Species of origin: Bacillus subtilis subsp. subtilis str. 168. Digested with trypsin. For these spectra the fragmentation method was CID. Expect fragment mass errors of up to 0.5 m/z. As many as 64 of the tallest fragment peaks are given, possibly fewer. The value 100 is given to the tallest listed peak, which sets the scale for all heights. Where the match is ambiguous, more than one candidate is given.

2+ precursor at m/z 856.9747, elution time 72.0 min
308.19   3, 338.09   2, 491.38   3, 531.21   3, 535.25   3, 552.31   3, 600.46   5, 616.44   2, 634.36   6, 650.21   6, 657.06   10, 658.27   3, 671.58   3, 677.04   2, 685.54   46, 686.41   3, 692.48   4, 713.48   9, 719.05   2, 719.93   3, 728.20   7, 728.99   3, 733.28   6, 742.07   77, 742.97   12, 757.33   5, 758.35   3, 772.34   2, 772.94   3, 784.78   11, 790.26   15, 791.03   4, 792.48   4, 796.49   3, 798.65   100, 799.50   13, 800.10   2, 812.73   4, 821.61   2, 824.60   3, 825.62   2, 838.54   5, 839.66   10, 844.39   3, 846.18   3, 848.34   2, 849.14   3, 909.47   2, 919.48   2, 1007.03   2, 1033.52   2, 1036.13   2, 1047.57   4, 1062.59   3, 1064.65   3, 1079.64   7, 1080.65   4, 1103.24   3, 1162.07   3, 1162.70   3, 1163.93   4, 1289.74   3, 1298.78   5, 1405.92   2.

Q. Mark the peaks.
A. b15++ or y15-H2O++ (798.65) | b14++ (742.07) | b13++ (685.54) | y10+ (1079.64) | b6+ (634.36) | b12+ (1298.78) | y10+ isotope (1080.65) | y12-NH3+ (1289.74) | y5+ (552.31) | b3+ (308.19) | y10-NH3+ (1062.59) | b5+ (535.25) | y13+ (1405.92) | b6-H2O+ (616.44) | b9+ (919.48)

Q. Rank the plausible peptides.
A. VAHVQVGNNLEHALLV
Probability correct: 0.99

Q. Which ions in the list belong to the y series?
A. y5, y10 and y13.

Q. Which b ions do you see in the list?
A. b3, b5, b6, b9, b12, b13 and b14.

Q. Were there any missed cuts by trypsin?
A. No site was missed.

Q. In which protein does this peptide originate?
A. Cyclic di-AMP receptor B (darB, O31698), residues 24 to 39.